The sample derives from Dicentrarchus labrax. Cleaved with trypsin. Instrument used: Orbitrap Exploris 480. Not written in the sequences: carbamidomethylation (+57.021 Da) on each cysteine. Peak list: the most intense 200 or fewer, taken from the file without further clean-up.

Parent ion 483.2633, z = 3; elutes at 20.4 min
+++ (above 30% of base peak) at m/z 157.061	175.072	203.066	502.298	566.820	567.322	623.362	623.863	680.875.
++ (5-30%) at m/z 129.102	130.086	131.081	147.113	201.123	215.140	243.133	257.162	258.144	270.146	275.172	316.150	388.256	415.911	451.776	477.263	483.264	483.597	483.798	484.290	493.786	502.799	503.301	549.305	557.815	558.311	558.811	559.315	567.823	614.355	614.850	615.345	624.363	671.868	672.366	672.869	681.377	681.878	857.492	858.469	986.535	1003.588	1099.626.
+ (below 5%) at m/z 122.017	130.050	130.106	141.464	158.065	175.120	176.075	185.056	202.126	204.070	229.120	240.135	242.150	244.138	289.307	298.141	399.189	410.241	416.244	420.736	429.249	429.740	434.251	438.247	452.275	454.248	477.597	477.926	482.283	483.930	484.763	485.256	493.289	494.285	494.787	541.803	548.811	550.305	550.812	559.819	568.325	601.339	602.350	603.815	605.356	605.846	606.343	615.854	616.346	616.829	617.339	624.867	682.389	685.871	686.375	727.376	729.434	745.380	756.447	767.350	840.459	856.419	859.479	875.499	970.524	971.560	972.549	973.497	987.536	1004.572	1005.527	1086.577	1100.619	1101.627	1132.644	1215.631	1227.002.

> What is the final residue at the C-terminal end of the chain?
K = lysine.

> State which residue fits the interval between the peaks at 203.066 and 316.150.
The peaks are 113.084 apart, matching leucine or isoleucine (L/I) with residue mass 113.084.

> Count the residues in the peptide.
It has 12 residues.

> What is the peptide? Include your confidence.
SDLETTRKELQK
How sure: 99%
Also possible: none close

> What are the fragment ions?
y1-H2O+ at 129.102, y1-NH3+ at 130.086, y1-H2O+ isotope at 130.106, y1+ at 147.113, a2+ at 175.072, a2+ isotope at 176.075, b2-H2O+ at 185.056, int. DL-CO at 201.123, int. DL-CO isotope at 202.126, b2+ at 203.066, b2+ isotope at 204.070, int. LE-CO at 215.140, int. DL at 229.120, int. LQ at 242.150, int. LE at 243.133, int. LE isotope at 244.138, y2-H2O+ at 257.162, y2-NH3+ at 258.144, y2+ at 275.172, b3-H2O+ at 298.141, b3+ at 316.150, y3+ at 388.256, y10+++ at 415.911, y10+++ isotope at 416.244, y7++ at 451.776, y7++ isotope at 452.275, parent-H2O+++ at 477.263, parent-H2O+++ isotope at 477.597, parent-H2O+++ 2nd isotope at 477.926, parent+++ at 483.264, parent+++ isotope at 483.597, parent+++ 2nd isotope at 483.930, y8-H2O++ at 493.289, y8-NH3++ at 493.786, y8-NH3++ isotope at 494.285, y8-NH3++ 2nd isotope at 494.787, y8++ at 502.298, y8++ isotope at 502.799, y8++ 2nd isotope at 503.301, y9-H2O++ at 557.815, y9-NH3++ at 558.311, y9-NH3++ isotope at 558.811, y9++ at 566.820, y9++ isotope at 567.322, y9++ 2nd isotope at 567.823, y9++ 3rd isotope at 568.325, y10-H2O++ at 614.355, y10-NH3++ at 614.850, y10++ at 623.362, y10++ isotope at 623.863, y10++ 2nd isotope at 624.363, y10++ 3rd isotope at 624.867, y11-H2O++ at 671.868, y11-H2O++ isotope at 672.366, y11-H2O++ 2nd isotope at 672.869, y11++ at 680.875, y11++ isotope at 681.377, y11++ 2nd isotope at 681.878, y8+ at 1003.588